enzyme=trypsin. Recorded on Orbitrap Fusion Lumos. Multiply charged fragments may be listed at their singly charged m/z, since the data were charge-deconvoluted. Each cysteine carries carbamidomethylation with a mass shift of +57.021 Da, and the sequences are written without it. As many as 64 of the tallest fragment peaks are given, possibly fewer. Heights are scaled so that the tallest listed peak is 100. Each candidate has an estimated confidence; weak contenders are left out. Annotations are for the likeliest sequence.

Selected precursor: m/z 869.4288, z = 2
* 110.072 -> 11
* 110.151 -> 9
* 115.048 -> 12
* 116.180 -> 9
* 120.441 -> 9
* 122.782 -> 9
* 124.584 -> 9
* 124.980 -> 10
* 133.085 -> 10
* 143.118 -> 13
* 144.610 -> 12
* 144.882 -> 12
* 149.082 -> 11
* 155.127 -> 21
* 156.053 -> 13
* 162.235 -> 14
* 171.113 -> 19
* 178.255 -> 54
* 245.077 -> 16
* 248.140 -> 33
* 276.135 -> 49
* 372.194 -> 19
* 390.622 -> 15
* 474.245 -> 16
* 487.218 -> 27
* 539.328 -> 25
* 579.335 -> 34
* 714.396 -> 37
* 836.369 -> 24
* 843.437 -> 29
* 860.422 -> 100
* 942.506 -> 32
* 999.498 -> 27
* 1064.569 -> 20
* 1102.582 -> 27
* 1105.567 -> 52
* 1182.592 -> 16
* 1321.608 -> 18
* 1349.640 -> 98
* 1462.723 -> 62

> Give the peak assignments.
  155.127 y1
  245.077 internal DE
  248.140 a2
  276.135 b2
  372.194 b3-NH3
  487.218 b4-NH3
  714.396 y6
  843.437 y7
  860.422 precursor-H2O(2+)
  942.506 y8
  1105.567 y9
  1349.640 y11
  1462.723 y12

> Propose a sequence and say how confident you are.
QFIDEYVETVDMLK(+8) 0.99

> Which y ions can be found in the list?
y1, y6, y7, y8, y9, y11 and y12.

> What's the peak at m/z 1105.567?
Identity of m/z 1105.567: y9 - the last 9 residues (YVETVDMLK), charge 1+.

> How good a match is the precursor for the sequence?
The calculated m/z equals 869.4284; accordingly, the error equals +0.5 ppm.

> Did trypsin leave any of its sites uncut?
There are none.